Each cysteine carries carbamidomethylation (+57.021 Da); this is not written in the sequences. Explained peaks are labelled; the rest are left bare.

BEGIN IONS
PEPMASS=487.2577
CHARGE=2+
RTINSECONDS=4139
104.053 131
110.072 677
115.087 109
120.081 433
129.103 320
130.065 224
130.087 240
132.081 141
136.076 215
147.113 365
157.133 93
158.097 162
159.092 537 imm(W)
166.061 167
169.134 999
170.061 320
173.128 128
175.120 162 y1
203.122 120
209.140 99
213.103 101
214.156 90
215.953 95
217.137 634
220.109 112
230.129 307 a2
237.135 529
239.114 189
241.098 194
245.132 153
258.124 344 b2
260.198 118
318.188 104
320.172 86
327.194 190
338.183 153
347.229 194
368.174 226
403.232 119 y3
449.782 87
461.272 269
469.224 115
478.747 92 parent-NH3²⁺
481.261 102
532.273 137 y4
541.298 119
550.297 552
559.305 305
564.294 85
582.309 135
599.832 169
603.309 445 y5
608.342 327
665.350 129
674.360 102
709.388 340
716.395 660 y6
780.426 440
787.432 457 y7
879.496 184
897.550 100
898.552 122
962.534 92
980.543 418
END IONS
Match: WALAEVER
Confidence in the match: 99%
Elemental formula: C44H68N12O13
Share of listed intensity explained: 21%
Bond coverage: 6 of 7
Observed mass: 972.501 Da
Order taken from the database: V6-E7

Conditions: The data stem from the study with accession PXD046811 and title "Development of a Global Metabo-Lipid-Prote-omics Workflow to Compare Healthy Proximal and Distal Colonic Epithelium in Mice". The sample analysed here came from Mus musculus. The sample: genotype: wild type; health: healthy. Enzyme used for proteolysis: trypsin. Instrument = Q Exactive HF-X; fragmentation = HCD.